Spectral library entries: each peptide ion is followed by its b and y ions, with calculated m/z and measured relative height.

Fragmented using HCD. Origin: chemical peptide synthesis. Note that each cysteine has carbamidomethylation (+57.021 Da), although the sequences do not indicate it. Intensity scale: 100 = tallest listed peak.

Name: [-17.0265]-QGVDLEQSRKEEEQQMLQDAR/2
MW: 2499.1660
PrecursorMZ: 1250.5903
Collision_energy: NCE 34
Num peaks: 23
175.119 17 y1
246.156 100 y2
268.129 1 b3
361.183 7 y3
383.156 13 b4
489.242 4 y4
496.240 6 b5
602.326 4 y5
625.283 4 b6
733.366 4 y6
861.425 3 y7
938.453 4 y15²⁺
989.483 6 y8
996.474 3 b9
1059.516 10 y17²⁺
1118.526 5 y9
1124.569 2 b10
1247.568 4 y10
1253.612 2 b11
1376.611 2 y11
1382.655 2 b12
1504.706 4 y12
1511.697 3 b13

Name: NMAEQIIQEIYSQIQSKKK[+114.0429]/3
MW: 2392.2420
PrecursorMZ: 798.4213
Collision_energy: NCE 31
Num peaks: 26
246.091 40 b2
317.128 24 b3
389.251 7 y2
446.170 7 b4
517.346 3 y3
530.809 3 y8²⁺
574.229 5 b5
604.378 8 y4
612.341 8 y9²⁺
668.883 4 y10²⁺
687.313 6 b6
732.436 7 y5
733.404 12 y11²⁺
797.433 26 y12²⁺
845.520 7 y6
853.975 69 y13²⁺
910.517 45 y14²⁺
974.547 37 y15²⁺
1039.068 57 y16²⁺
1060.611 10 y8
1074.587 100 y17²⁺
1140.107 3 y18²⁺
1223.674 15 y9
1336.758 5 y10
1465.801 4 y11
1593.859 4 y12

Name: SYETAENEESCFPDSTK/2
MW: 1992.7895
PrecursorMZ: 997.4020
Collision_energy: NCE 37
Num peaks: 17
147.113 6 y1
248.160 7 y2
251.103 36 b2
335.193 22 y3
380.145 11 b3
450.219 7 y4
481.193 3 b4
547.272 100 y5
552.230 2 b5
694.341 22 y6
854.371 10 y7
941.403 22 y8
1070.446 14 y9
1199.489 7 y10
1313.531 10 y11
1442.574 6 y12
1513.611 4 y13

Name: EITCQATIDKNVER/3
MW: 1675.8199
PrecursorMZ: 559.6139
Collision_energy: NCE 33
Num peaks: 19
175.119 18 y1
243.134 14 b2
304.162 10 y2
323.188 8 y5²⁺
380.701 12 y6²⁺
403.230 10 y3
437.243 12 y7²⁺
487.767 25 y8²⁺
517.273 31 y4
523.285 48 y9²⁺
587.315 46 y10²⁺
645.368 32 y5
667.330 71 y11²⁺
717.854 100 y12²⁺
760.395 47 y6
873.479 23 y7
974.527 33 y8
1045.564 30 y9
1173.622 14 y10